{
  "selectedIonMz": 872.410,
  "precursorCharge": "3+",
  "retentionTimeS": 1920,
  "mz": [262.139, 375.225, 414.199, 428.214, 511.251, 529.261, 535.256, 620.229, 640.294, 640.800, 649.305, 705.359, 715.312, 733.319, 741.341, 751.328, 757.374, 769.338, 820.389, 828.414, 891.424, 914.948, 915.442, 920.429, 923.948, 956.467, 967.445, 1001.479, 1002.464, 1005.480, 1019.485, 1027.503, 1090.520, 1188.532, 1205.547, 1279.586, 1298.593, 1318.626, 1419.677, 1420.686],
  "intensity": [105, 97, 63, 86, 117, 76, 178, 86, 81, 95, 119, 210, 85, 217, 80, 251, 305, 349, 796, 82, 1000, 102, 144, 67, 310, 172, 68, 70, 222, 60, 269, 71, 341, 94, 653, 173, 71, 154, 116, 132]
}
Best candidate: LSGSSSSYPTTQTLDAQAN(deam)GLC(cam)LDK
Confidence: 0.99
Theoretical neutral mass: 2614.2068 Da | Matched intensity: 80% | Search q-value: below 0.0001 | Source protein: Septum formation-related domain-containing protein (FEAC_27440, A0A0D8FRB0) | Observed mass: 2614.208 Da | Order taken from the database: L1-S7, P9-T10, T11-Q12, G20-L21, D24-K25
Marked peaks:
262.14	y2
375.23	y3
414.20	b5-H2O
428.21	int(PTTQ)
529.26	int(PTTQT)
535.26	y4
705.36	y6
741.34	a8
751.33	b8-H2O
769.34	b8
820.39	y7
891.42	y8
914.95	y17-H2O++
915.44	y17-NH3++
923.95	y17++
967.45	b10
1001.48	y9-H2O
1002.46	y9-NH3
1005.48	y18++
1019.49	y9
1090.52	y10
1188.53	y11-NH3
1205.55	y11
1279.59	b13-H2O
1318.63	y12
1419.68	y13
1420.69	y13 M+1

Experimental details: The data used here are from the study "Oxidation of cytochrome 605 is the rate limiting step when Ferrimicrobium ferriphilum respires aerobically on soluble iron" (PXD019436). The sample was sourced from Ferrimicrobium acidiphilum DSM 19497. Conditions of this sample: strain: DSM 19497; material: cells. Digestion: trypsin. The fragmentation method was HCD, and the measurements were made on Orbitrap Fusion.